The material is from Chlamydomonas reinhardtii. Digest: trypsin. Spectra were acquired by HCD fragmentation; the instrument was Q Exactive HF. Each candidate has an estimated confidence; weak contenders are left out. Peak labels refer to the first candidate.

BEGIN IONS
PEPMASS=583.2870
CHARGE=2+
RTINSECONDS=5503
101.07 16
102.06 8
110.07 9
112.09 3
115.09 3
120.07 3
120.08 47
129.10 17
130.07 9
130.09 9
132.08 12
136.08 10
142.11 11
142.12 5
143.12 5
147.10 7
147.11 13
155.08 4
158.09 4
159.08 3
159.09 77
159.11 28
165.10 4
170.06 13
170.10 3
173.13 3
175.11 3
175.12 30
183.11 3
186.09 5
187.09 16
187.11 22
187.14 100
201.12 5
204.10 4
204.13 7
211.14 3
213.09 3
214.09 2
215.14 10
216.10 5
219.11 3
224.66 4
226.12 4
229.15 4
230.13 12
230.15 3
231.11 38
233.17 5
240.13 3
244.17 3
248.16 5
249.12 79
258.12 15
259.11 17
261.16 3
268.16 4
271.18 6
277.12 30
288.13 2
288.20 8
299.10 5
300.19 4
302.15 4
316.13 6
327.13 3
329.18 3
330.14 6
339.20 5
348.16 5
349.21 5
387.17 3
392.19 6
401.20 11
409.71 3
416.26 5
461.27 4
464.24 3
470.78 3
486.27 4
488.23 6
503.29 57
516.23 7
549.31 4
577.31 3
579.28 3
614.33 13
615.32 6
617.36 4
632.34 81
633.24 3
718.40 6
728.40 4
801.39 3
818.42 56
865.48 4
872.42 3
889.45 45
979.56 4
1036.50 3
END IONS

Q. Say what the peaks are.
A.
  632.34 y5
  249.12 a2
  159.09 immonium W
  503.29 y4
  818.42 y6
  120.08 immonium F
  889.45 y7
  175.12 y1
  277.12 b2
  259.11 b2-H2O
  101.07 immonium Q
  258.12 int(AW)
  614.33 y5-H2O
  230.13 int(AW-CO)
  401.20 y6-NH3^2
  102.06 a1
  288.20 y2
  516.23 b4-H2O
  615.32 y5-NH3
  271.18 y2-NH3
  316.13 int(WE)
  330.14 b3-H2O
  348.16 b3
  416.26 y3
  216.10 int(SQ)
  158.09 y1-NH3
  219.11 int(FA)
  329.18 int(SQL)
  387.17 int(AWE)
  409.71 y6^2
  801.39 y6-NH3
  112.09 immonium R-NH3
  288.13 int(WE-CO)

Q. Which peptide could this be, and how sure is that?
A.
1) EFAWESQLR | 99%

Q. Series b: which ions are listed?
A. b2 and b3.